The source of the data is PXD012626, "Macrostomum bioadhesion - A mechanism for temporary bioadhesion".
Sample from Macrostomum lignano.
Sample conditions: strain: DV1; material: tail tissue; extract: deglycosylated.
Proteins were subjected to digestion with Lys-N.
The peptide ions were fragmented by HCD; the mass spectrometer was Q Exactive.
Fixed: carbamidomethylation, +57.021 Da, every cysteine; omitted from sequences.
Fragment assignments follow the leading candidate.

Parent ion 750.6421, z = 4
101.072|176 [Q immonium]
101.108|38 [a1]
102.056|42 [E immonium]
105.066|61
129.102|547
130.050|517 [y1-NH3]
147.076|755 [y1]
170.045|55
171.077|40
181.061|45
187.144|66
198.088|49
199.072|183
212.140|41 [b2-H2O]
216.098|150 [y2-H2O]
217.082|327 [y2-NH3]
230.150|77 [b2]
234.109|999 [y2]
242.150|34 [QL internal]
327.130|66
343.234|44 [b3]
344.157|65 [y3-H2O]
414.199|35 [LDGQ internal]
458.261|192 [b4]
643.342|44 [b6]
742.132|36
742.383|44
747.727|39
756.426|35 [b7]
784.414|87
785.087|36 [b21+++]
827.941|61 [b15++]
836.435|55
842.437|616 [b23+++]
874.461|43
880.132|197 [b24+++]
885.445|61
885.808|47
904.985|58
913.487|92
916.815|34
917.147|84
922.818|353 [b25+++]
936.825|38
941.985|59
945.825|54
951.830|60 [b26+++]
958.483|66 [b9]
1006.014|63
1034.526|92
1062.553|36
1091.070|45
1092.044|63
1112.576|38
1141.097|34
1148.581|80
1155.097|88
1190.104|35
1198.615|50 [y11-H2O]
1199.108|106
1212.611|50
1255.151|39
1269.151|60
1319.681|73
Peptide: KTLDGQLSDLQARLDEATRQIGDLQSQ 0.90
Modifications: none
Mass error: +2.4 ppm
Stretches of unproven order: K1-T2, G5-Q6, S8-D9, L10-D15, E16-I21, G22-D23